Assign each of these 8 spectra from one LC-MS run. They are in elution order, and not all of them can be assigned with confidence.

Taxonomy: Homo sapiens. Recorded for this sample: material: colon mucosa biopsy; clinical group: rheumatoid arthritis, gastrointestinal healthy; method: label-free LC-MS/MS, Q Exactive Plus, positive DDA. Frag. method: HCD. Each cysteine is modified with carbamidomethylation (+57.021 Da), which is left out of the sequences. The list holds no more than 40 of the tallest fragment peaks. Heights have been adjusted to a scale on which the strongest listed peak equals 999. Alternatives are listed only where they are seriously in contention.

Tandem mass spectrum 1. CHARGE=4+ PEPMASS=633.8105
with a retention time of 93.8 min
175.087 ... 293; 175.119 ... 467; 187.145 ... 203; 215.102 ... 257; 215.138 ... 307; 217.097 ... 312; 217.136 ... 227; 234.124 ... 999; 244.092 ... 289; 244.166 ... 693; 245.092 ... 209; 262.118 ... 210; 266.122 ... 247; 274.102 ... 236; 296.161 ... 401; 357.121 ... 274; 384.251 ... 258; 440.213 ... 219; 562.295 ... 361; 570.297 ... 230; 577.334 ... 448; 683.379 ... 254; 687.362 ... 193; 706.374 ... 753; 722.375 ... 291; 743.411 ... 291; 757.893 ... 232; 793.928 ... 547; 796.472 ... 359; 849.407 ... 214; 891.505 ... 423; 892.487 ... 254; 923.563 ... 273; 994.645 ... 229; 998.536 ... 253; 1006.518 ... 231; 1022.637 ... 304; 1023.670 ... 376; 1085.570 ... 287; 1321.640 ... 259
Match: NFTDGALVQHQEWDGKESTITR
Est. probability: 0.90
Mass error: +3.5 ppm | Neutral mass: 2531.213 Da
Interpreted peaks: [(234.12, "a2"), (706.37, "y6"), (175.12, "y1"), (577.33, "y5"), (244.09, "DGA internal"), (1321.64, "y11"), (274.10, "TDG internal"), (1006.52, "y9"), (849.41, "y14-NH3++"), (262.12, "b2"), (245.09, "b2-NH3")]

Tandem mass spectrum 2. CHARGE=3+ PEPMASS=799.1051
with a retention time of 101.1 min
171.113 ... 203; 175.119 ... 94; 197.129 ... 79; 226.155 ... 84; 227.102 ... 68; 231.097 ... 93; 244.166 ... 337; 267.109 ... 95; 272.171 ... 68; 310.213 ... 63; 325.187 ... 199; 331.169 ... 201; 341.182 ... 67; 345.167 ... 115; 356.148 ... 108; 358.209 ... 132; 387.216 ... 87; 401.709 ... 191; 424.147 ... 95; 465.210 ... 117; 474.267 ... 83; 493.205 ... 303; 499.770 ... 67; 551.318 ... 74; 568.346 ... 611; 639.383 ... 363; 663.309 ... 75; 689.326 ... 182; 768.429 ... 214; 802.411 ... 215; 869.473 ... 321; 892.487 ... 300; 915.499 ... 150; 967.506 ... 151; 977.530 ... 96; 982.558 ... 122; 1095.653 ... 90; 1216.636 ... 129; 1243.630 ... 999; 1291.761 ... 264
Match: (carb)-ELRVAPEEHPVLLTEAPLNPK
Est. probability: 0.99
Mass error: +1.2 ppm | Neutral mass: 2394.293 Da
Interpreted peaks: [(568.35, "y5"), (639.38, "y6"), (244.17, "y2"), (869.47, "y8"), (493.21, "PEEH internal"), (892.49, "y16++"), (1291.76, "y12"), (768.43, "y7"), (171.11, "VA internal"), (325.19, "PLN internal"), (689.33, "PEEHPV internal"), (358.21, "y3"), (982.56, "y9"), (356.15, "PEE internal"), (977.53, "y18++"), (267.11, "EH internal"), (231.10, "TE internal"), (226.16, "y2-H2O"), (197.13, "PV internal"), (551.32, "y5-NH3"), (227.10, "PE internal"), (341.18, "y3-NH3"), (310.21, "PVL internal")]

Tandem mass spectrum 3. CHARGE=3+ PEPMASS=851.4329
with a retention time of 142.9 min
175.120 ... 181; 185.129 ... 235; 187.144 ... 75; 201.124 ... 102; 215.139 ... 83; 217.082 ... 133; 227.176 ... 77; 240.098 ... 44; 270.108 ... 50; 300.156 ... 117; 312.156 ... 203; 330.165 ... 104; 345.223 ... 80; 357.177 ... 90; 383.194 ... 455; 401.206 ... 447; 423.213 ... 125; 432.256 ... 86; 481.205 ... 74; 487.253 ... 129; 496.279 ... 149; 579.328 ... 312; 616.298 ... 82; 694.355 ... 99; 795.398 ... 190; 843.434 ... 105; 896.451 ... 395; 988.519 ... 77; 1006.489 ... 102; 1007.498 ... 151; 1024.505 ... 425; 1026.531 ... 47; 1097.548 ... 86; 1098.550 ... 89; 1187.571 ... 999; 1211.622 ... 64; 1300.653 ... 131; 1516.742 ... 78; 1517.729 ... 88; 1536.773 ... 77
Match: AQISSHVKAIDTIYQTTDFSGIR picked at isotope +1
Est. probability: 0.45
Alternatives: AQ(deam)ISSHVKAIDTIYQTTDFSGIR - 0.45
Neutral mass: 2551.277 Da (M+1 peak)
Interpreted peaks, assuming the first: [(1187.57, "y10"), (383.19, "b4-NH3"), (401.21, "AIDT internal"), (1024.51, "y9"), (896.45, "y8"), (579.33, "y5"), (185.13, "AI internal"), (312.16, "IDT-H2O internal"), (795.40, "y7"), (175.12, "y1"), (1007.50, "y9-NH3"), (217.08, "DT internal"), (1300.65, "y11"), (487.25, "b5"), (300.16, "AID internal"), (330.17, "IDT internal"), (201.12, "IS internal"), (1006.49, "y9-H2O"), (694.36, "y6"), (432.26, "y4"), (215.14, "TI internal"), (345.22, "y3"), (1516.74, "y13"), (187.14, "TI-CO internal")]

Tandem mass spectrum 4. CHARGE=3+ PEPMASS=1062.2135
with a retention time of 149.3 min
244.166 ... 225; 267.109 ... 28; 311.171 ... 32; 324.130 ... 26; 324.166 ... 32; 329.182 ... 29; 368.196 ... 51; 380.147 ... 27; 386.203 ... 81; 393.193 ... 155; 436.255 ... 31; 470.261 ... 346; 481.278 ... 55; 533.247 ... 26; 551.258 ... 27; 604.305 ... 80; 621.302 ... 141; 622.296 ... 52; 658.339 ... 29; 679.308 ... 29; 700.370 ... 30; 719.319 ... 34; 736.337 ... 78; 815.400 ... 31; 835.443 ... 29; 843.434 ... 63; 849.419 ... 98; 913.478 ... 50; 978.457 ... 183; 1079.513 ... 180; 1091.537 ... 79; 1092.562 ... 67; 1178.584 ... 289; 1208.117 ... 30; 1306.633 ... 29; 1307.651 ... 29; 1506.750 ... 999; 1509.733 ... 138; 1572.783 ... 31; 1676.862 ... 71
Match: (ac)-NKPDIDAWELRKGINTLVTYDMVPEPK
Est. probability: 0.90
Mass error: -2.8 ppm | Neutral mass: 3183.619 Da
Interpreted peaks: [(1506.75, "y13"), (470.26, "y4"), (1178.58, "y10"), (244.17, "y2"), (978.46, "y8"), (1079.51, "y9"), (386.20, "GINT internal"), (1676.86, "y15"), (311.17, "INT-H2O internal"), (815.40, "y7"), (700.37, "y6"), (329.18, "INT internal"), (380.15, "TYD internal")]

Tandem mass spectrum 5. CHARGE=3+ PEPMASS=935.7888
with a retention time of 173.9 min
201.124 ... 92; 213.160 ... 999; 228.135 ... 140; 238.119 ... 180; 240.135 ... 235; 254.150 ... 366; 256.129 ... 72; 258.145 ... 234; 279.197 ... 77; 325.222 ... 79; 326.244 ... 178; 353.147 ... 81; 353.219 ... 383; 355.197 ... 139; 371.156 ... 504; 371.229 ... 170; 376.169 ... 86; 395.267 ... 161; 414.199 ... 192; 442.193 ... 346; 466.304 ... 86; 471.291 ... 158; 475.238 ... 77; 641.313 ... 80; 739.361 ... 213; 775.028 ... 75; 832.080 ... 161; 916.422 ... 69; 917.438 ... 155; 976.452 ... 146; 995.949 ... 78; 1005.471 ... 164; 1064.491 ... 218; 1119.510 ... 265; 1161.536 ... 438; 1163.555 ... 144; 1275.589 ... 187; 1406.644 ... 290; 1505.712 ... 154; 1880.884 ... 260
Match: VIISAPSADAPMFVMGVNHEKYDNSL
Est. probability: 0.90
Mass error: -2.4 ppm | Neutral mass: 2804.345 Da
Interpreted peaks: [(213.16, "b2"), (371.16, "PSAD internal"), (1161.54, "y21++"), (442.19, "PSADA internal"), (1406.64, "y12"), (1119.51, "y9"), (1880.88, "y16"), (240.14, "EK-H2O internal"), (258.15, "EK internal"), (739.36, "y6"), (1275.59, "y11"), (238.12, "SAP-H2O internal"), (326.24, "b3"), (1005.47, "y8"), (395.27, "b4-H2O"), (1505.71, "y13"), (976.45, "y17++"), (201.12, "y2-H2O"), (466.30, "b5-H2O"), (376.17, "PMF internal"), (475.24, "PMFV internal"), (256.13, "SAP internal")]

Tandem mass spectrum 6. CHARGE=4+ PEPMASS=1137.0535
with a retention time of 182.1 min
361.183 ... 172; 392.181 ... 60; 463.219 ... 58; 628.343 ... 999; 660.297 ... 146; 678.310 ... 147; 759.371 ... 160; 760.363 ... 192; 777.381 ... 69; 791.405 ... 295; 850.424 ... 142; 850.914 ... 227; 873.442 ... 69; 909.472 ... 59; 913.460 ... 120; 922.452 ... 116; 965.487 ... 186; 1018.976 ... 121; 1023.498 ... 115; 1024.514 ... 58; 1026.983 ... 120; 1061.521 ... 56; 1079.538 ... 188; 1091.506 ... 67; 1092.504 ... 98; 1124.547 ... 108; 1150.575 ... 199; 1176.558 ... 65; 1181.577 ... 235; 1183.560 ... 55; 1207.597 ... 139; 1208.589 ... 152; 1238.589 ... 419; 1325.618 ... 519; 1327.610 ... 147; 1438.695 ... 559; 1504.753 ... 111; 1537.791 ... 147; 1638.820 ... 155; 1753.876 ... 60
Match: (ac)-GIHETTYNSIMKCDIDIRKDLYANNVLSGGTTMYPGIADR
Est. probability: 0.90
Mass error: +1.6 ppm | Neutral mass: 4544.185 Da
Interpreted peaks: [(628.34, "y6"), (1438.70, "y14"), (1325.62, "y13"), (1238.59, "y12"), (791.41, "y7"), (1181.58, "y11"), (1150.58, "b19-H2O++"), (361.18, "y3"), (1208.59, "b32+++"), (1537.79, "y15"), (922.45, "y8"), (1023.50, "y9"), (1124.55, "y10"), (392.18, "DLY internal"), (463.22, "DLYA internal")]

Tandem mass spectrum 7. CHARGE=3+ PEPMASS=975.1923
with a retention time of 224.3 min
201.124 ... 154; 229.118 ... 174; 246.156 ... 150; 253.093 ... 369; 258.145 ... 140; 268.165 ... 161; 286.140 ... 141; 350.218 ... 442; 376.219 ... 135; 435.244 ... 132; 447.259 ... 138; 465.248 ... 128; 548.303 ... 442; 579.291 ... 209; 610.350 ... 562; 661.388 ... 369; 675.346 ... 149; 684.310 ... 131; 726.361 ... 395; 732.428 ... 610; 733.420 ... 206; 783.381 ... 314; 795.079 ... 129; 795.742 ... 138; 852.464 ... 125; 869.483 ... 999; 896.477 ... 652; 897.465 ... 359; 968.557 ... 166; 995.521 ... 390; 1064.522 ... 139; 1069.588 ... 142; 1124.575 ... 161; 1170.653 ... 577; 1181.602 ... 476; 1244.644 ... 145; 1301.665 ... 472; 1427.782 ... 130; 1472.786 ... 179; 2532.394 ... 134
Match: LAKVIHDNFGIVEGLM(ox)TTVHAITATQK
Est. probability: 0.90
Mass error: -3.0 ppm | Neutral mass: 2922.555 Da
Interpreted peaks: [(869.48, "y8"), (732.43, "y7"), (1170.65, "y11"), (548.30, "y5"), (350.22, "VIH internal"), (661.39, "y6"), (968.56, "y9"), (1069.59, "y10"), (286.14, "VEG internal"), (258.15, "y2-NH3"), (447.26, "y4"), (376.22, "y3"), (435.24, "y8++"), (465.25, "VIHD internal"), (852.46, "y8-NH3")]

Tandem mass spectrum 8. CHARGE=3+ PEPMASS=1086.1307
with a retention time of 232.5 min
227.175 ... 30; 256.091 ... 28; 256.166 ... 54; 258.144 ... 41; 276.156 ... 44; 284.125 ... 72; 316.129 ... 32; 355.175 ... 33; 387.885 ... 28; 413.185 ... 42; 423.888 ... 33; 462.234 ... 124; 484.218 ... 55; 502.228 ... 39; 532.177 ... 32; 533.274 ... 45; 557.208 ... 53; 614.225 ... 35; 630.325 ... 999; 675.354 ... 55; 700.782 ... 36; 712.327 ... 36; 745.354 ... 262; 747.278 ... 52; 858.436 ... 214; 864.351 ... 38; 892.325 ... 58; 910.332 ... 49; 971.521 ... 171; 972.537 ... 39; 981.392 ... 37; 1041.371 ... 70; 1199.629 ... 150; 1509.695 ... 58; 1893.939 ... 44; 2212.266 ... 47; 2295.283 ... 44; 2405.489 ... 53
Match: GAGGGGSMGDYMAQEDDWDR(cit)DLLLDPAWEK
Est. probability: 0.80
Alternatives: GAGGGGSMGDYMAQ(deam)EDDWDRDLLLDPAWEK - 0.05; something else - 0.15
Neutral mass: 3255.370 Da
Interpreted peaks, assuming the first: [(630.33, "y5"), (745.35, "y6"), (858.44, "y7"), (971.52, "y8"), (1199.63, "y10"), (462.23, "y3"), (284.13, "DPA internal"), (1041.37, "b12"), (892.33, "b11-H2O"), (484.22, "PAWE internal"), (557.21, "b8-H2O"), (747.28, "b10"), (910.33, "b11"), (533.27, "y4"), (276.16, "y2"), (258.14, "y2-H2O"), (355.18, "PAW internal"), (316.13, "WE internal"), (227.18, "LL internal")]